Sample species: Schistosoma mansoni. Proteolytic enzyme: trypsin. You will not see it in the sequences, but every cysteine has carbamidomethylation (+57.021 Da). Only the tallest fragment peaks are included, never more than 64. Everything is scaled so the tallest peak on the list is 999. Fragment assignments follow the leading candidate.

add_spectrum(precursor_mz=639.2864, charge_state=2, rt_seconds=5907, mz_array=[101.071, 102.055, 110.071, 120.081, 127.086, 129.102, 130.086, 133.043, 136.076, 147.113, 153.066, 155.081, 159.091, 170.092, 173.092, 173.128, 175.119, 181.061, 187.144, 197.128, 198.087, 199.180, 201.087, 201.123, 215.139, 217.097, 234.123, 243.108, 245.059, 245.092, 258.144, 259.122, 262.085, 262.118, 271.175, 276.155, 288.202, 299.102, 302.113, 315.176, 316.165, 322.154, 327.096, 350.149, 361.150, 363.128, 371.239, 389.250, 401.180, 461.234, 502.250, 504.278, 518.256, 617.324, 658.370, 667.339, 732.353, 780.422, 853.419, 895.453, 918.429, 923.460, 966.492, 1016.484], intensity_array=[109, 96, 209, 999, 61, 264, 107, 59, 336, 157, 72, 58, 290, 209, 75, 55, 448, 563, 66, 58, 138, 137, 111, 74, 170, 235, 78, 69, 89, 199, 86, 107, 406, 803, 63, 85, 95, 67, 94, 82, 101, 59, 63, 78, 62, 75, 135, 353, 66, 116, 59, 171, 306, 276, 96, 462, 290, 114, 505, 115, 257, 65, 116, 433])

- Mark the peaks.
  imm(Y) = 136.076 | imm(W) = 159.091 | y1 = 175.119 | b2-CH4SO = 198.087 | b2-NH3 = 245.059 | b2 = 262.085 | y2-NH3 = 271.175 | y2 = 288.202 | b3-CH4SO = 361.150 | y3-H2O = 371.239 | y3 = 389.250 | y4 = 504.278 | y5 = 667.339 | y6 = 853.419 | y7 = 1016.484

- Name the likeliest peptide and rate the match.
  * NM(ox)YWYDTLR, probability 99%

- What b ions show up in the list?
  b2.